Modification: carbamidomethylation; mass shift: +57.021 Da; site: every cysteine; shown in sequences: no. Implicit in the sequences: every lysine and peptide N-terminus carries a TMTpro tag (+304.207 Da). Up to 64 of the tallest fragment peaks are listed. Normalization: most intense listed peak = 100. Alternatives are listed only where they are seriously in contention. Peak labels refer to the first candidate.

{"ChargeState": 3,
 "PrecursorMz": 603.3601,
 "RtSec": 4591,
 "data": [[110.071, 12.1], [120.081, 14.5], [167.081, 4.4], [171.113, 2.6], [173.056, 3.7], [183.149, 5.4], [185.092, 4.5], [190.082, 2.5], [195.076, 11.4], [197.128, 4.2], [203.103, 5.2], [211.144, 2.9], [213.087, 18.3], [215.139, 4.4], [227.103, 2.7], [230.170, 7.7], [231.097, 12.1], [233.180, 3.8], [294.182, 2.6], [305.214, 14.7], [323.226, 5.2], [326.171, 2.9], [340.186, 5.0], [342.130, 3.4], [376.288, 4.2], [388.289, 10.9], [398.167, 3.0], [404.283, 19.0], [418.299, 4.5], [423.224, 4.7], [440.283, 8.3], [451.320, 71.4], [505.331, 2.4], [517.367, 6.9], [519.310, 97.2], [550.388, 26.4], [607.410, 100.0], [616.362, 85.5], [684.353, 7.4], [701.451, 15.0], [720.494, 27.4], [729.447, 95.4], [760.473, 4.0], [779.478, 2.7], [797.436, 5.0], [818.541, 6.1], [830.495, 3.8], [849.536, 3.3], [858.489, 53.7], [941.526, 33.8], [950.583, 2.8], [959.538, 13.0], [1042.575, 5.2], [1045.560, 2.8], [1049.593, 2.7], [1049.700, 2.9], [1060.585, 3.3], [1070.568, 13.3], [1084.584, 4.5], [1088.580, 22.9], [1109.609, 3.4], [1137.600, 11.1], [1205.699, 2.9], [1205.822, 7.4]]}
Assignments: 451.320 y1 +K | 550.388 y2 +V | 607.410 y3 +G | 720.494 y4 +I | 849.536 y5 +E | 950.583 y6 +T | 404.283 b1 +V | 519.310 b2 +D | 616.362 b3 +P | 729.447 b4 +L | 858.489 b5 +E | 959.538 b6 +T | 1088.580 b7 +E | 941.526 b6-H2O | 1070.568 b7-H2O | 376.288 a1 | 701.451 a4 | 830.495 a5 | 1060.585 a7 | 171.113 IG internal | 183.149 PL-CO internal | 185.092 DP-CO internal | 203.103 ET-CO internal | 211.144 PL internal | 213.087 DP internal | 231.097 ET internal | 326.171 DPL internal | 340.186 PLE internal | 305.214 whole tag
Sequence: VDPLETEIGVK, 99%
Chemical formula: C69[13C]14H140N14[15N]4O25
Theoretical neutral mass: 1807.0588 Da
Precursor error: -0.2 ppm
Species: Rattus norvegicus
Residues whose order the peaks leave open: none

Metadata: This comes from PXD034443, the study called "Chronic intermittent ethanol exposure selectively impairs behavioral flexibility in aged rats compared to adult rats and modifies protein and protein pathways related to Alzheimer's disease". Sample: Rattus norvegicus. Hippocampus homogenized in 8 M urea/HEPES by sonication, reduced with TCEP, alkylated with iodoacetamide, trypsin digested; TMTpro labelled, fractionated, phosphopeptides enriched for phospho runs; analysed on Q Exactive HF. Experimental condition: material: hippocampus; time: young adult (8 weeks old at start); tmt mix: ethanol gavage and water gavage rats; fraction: 21. The proteins were cleaved with trypsin. Run on Q Exactive HF.